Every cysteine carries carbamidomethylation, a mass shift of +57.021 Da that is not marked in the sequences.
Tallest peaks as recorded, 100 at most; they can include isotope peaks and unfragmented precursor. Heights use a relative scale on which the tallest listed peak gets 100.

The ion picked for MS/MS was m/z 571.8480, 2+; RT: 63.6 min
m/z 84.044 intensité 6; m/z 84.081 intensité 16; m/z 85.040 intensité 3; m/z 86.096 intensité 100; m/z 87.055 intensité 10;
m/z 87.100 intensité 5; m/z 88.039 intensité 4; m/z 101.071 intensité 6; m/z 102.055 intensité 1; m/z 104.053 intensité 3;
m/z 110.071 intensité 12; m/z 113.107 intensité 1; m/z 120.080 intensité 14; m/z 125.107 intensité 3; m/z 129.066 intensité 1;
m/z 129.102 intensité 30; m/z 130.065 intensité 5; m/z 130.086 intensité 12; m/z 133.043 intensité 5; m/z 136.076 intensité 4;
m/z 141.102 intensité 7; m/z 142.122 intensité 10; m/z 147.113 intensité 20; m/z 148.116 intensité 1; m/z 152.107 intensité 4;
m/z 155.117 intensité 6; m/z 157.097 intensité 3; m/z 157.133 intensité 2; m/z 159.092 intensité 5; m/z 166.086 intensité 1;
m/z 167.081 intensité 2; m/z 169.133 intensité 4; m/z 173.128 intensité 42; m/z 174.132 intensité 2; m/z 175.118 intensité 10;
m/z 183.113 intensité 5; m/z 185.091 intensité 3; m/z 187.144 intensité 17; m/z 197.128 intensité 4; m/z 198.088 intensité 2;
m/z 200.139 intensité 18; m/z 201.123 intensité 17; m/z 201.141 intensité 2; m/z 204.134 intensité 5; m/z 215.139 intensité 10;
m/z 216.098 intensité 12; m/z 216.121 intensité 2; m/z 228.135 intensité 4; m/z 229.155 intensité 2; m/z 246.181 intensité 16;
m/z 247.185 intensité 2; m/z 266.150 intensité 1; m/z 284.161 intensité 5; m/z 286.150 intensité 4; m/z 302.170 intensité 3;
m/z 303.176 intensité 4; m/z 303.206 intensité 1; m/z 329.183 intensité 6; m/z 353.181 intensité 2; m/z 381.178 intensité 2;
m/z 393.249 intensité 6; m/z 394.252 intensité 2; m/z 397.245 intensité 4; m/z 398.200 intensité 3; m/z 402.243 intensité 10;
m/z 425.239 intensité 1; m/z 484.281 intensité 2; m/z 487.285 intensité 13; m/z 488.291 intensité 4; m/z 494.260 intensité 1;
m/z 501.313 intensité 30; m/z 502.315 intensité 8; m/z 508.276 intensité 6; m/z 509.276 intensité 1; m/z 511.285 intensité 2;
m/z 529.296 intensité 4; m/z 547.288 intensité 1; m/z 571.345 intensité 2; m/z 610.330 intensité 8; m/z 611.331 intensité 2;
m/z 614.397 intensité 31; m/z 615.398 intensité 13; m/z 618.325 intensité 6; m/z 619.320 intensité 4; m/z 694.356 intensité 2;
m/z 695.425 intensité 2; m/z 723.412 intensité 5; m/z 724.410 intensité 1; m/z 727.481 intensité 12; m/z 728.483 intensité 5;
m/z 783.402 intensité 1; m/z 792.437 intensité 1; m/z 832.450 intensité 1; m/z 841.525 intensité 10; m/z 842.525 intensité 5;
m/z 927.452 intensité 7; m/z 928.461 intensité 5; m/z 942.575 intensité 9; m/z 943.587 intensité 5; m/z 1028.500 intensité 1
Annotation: 175.12 [y1+ +R], 303.18 [y2+ +Q], 402.24 [y3+ +V], 501.31 [y4+ +V], 614.40 [y5+ +I], 727.48 [y6+ +L], 841.53 [y7+ +N], 942.58 [y8+ +T], 201.12 [b2+ +SL], 302.17 [b3+ +T], 529.30 [b5+ +NL], 286.15 [y2-NH3+], 183.11 [b2-H2O+], 284.16 [b3-H2O+], 398.20 [b4-H2O+], 511.29 [b5-H2O+], 173.13 [a2+], 187.14 [internal LT-CO], 197.13 [internal LT-H2O], 198.09 [internal TN-H2O], 200.14 [internal NL-CO], 215.14 [internal LT], 216.10 [internal TN], 228.14 [internal NL], 329.18 [internal LTN], 84.04 [imm Q-NH3], 86.10 [imm L/I], 87.06 [imm N], 101.07 [imm Q], 87.10 [imm L/I isotope], 174.13 [a2+ isotope], 201.14 [internal NL-CO isotope], 502.32 [y4+ isotope], 615.40 [y5+ isotope], 728.48 [y6+ isotope], 842.53 [y7+ isotope]
Peptide: SLTNLIVVQR [very strong, 99%]
Molecular formula: C50H91N15O15; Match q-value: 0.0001; From protein: Flagellar hook protein FlgE (flgE, P50610); Taxon: Helicobacter pylori; Observed mass: 1141.681 Da
Further peaks fit a co-eluting peptide: GVERPAICTLMPSVGK (3+), giving 147.11 [y1+], 157.10 [b2+], 204.13 [y2+], 487.29 [y5+], 610.33 [b6+], 618.33 [y6+], 723.41 [b7+]

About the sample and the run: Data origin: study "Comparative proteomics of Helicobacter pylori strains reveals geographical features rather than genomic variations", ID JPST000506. Protease used: trypsin.